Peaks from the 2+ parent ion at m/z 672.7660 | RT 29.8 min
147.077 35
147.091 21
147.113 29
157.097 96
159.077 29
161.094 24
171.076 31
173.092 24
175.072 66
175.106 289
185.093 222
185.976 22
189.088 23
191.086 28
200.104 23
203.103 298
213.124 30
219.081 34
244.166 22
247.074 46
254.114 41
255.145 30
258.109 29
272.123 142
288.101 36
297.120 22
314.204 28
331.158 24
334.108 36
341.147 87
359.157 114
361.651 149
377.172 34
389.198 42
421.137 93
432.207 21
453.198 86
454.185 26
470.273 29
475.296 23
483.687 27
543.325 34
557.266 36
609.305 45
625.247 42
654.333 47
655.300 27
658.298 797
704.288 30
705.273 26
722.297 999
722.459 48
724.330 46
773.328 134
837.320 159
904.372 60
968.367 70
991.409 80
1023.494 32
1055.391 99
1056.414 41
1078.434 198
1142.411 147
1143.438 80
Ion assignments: 453.198 is y3 +M(+15.99)MR | 625.247 is y5 +GD | 722.297 is y6 +P | 361.651 is y6++ | 837.320 is y7 +D | 968.367 is y8 +M | 1055.391 is y9 +S | 1142.411 is y10 +S | 203.103 is b2 +TT | 377.172 is b4 +SS | 389.198 is y3-CH4SO | 658.298 is y6-CH4SO | 704.288 is y6-H2O | 705.273 is y6-NH3 | 773.328 is y7-CH4SO | 904.372 is y8-CH4SO | 1078.434 is y10-CH4SO | 185.093 is b2-H2O | 272.123 is b3-H2O | 359.157 is b4-H2O | 175.106 is a2 | 147.077 is internal SS-CO | 161.094 is internal TS-CO | 171.076 is internal TS-H2O | 175.072 is internal SS | 189.088 is internal TS | 191.086 is internal SM-CO | 219.081 is internal SM | 247.074 is internal MD | 334.108 is internal SMD | 421.137 is internal SSMD
Likeliest peptide: TTSSMDPGDM(+15.99)MR - low; else TTSSMDPGDMM(+15.99)R - low

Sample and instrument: Biological source: Homo sapiens. The sample: strain: HAP1; material: cells; dose: 5 µM; time: 4 hours; extract: diGly (ubiquitin remnant) peptide enrichment. The protein sample was treated with trypsin for digestion. MS/MS on Q Exactive Plus, fragmentation by HCD.